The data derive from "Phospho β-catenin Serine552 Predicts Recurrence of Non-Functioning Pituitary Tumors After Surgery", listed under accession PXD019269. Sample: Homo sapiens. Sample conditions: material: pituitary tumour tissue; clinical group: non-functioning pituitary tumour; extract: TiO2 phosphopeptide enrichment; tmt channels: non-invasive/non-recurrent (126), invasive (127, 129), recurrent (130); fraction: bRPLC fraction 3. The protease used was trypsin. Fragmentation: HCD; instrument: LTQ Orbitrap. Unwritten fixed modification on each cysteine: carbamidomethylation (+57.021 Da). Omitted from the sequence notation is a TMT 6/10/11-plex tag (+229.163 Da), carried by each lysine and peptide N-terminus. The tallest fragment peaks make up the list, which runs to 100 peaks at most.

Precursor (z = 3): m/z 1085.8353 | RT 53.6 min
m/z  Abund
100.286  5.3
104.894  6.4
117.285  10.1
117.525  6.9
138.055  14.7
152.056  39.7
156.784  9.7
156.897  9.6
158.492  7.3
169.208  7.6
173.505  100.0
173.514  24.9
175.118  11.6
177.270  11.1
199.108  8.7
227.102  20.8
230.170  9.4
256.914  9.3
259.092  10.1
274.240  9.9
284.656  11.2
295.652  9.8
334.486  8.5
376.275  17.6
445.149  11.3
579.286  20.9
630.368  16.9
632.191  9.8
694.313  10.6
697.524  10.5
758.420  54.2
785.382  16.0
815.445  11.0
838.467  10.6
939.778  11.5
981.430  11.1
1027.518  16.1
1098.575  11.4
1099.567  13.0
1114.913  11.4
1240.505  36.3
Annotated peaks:
- 758.42: b5
- 1240.51: y12
- 579.29: y5
- 630.37: b4
- 1027.52: b8
- 175.12: y1
- 1098.58: b9
- 981.43: y9
- 815.45: b6
- 694.31: y6
- 230.17: cleaved tag
Matches: {"ESLAQGPDAATTDELSSLGSDSEAN(deam)GFAER": "good, 90%"}
Modifications: deamidation on N25
Monoisotopic mass: 3254.4902 Da
Mass error: -1.9 ppm
Explained intensity: 32%
Bond coverage: 10 of 29
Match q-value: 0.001